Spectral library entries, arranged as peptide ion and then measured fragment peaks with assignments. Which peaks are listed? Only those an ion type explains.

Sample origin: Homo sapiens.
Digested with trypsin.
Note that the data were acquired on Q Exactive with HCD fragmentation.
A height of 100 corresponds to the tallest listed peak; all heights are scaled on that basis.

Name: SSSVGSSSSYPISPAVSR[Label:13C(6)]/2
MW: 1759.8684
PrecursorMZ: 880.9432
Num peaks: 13
244.0931 29 b3-H2O
268.1724 12 y2
343.1600 9 b4-H2O
400.1841 7 b5-H2O
535.3282 20 y5
622.3648 18 y6
832.4995 100 y8
995.5498 23 y9
1082.5886 20 y10
1169.6173 15 y11
1256.6410 16 y12
1343.6655 16 y13
1400.7289 31 y14
Estimated confidence: confident